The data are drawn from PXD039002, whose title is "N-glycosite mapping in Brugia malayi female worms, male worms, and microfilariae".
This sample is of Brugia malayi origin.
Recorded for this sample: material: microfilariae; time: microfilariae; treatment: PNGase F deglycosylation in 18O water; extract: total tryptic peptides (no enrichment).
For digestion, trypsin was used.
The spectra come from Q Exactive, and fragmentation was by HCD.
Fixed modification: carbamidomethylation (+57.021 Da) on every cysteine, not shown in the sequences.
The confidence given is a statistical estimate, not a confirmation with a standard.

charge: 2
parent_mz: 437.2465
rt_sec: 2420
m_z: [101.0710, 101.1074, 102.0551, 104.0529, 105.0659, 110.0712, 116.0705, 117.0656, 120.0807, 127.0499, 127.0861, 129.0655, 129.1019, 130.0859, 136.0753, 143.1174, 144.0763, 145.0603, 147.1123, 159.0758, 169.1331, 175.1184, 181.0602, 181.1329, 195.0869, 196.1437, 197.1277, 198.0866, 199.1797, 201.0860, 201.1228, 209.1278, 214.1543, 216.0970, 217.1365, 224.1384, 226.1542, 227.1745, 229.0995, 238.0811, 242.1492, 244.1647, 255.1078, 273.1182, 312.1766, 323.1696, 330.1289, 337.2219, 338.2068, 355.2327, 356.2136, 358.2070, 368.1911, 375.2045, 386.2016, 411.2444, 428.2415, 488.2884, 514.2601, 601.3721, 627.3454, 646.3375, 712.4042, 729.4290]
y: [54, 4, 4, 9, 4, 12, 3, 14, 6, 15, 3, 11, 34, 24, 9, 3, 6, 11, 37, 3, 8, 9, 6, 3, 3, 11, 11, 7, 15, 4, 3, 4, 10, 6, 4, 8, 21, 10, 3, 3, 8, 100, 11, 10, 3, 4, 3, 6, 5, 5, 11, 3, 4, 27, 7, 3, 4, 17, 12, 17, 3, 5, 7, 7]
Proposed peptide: GSQIIMPK (99%)
Mods: none; Chemical formula: C38H68N10O11S; Error: -0.6 ppm; Matched intensity: 72%; Protein: glutamate dehydrogenase [NAD(P)(+)] (bma-gdh-1.1, A0A0K0JSW1); Neutral mass: 872.478 Da; Residues the ladder does not order: G1-S2
Assignments: {"y1": 147.11, "y2": 244.16, "y3": 375.20, "y4": 488.29, "y5": 601.37, "y6": 729.43, "b2": 145.06, "b3": 273.12, "b4": 386.20, "y1-H2O": 129.10, "y1-NH3": 130.09, "y2-H2O": 226.15, "y6-NH3": 712.40, "b2-H2O": 127.05, "b3-H2O": 255.11, "b4-H2O": 368.19, "a2": 117.07, "a4": 358.21, "precursor-H2O^2": 428.24, "internal-SQ-H2O": 198.09, "internal-II-CO": 199.18, "internal-QI-CO": 214.15, "internal-SQ": 216.10, "internal-II": 227.17, "internal-MP": 229.10, "internal-QI": 242.15, "internal-QII": 355.23, "Imm-Q": 101.07, "Imm-K": 101.11, "Imm-M": 104.05}